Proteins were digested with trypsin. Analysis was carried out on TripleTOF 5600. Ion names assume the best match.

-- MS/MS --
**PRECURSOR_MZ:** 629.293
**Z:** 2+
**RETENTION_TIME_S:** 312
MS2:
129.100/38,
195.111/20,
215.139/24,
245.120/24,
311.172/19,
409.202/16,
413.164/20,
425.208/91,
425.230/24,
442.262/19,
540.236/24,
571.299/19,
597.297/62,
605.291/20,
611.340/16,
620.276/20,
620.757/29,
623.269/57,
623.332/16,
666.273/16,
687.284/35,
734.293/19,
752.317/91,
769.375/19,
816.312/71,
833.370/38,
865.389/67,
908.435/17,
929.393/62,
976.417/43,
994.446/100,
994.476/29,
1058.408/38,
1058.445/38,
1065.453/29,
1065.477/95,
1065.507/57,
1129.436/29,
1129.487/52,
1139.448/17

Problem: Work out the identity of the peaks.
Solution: 425.21 = y3 +YSR, 540.24 = y4 +D, 687.28 = y5 +M(ox), 816.31 = y6 +E, 929.39 = y7 +I, 1058.45 = y8 +E, 1129.49 = y9 +A, 442.26 = b4, 571.30 = b5 +E, 833.37 = b7 +M(ox)D, 245.12 = y2-NH3, 623.27 = y5-CH4SO, 752.32 = y6-CH4SO, 994.45 = y8-CH4SO, 1065.48 = y9-CH4SO, 311.17 = b3-H2O, 425.23 = b4-NH3, 1065.45 = b9-H2O, 620.28 = precursor-H2O++

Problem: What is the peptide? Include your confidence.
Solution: KAEIEM(ox)DYSR 99%